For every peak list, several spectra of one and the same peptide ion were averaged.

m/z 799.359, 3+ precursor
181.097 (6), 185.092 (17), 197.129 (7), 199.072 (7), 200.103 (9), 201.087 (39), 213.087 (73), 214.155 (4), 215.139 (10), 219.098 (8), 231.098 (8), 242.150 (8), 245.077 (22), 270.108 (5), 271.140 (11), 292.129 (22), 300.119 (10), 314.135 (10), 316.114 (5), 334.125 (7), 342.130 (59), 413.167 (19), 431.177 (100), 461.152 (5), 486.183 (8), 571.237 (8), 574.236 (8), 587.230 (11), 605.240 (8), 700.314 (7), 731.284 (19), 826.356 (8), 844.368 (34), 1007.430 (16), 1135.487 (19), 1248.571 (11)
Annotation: y2 +EA = 219.10; y3 +D = 334.13; y4 +P = 431.18; b3 +AAQ = 271.14; b7 = 731.28; b8 +L = 844.37; b9 +Y = 1007.43; b10 +Q = 1135.49; b11 +I = 1248.57; y2-H2O = 201.09; y3-H2O = 316.11; y4-H2O = 413.17; y6-H2O = 571.24; b8-H2O = 826.36; int. PD-CO = 185.09; int. IT-H2O = 197.13; int. AQ = 200.10; int. PD = 213.09; int. QI-CO = 214.16; int. IT = 215.14; int. TE = 231.10; int. QI = 242.15; int. DE = 245.08; int. YQ = 292.13; int. TPD = 314.14; int. PDE = 342.13; int. SDEE = 461.15
Call: AAQSDEELYQIITDTEGTPDEA (highly likely, 90%)
Monoisotopic mass: 2395.0551 Da
Explained intensity: 89%
Taxon: Escherichia coli
Residues the ladder does not order: A1-Q3, S4-E7, I12-T18, E21-A22

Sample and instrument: The sample material stems from Escherichia coli. Fragmentation method: HCD.